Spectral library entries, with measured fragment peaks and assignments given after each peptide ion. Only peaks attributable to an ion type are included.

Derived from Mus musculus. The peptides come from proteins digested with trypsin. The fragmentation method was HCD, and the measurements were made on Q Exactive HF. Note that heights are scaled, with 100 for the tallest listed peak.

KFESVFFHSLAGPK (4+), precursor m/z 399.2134
[120.080,100] [imm F] [129.102,27] [y1-H2O] [130.086,8] [y1-NH3] [147.112,14] [y1] [225.097,6] [internal HS] [244.164,12] [y2] [301.185,13] [y3] [346.194,6] [y7-H2O++] [355.201,22] [y7++] [372.221,10] [y4]
[428.735,6] [y8++] [474.232,15] [b4-H2O] [492.241,11] [b4] [572.338,29] [y6] [709.393,16] [y7]
Posterior probability: 99%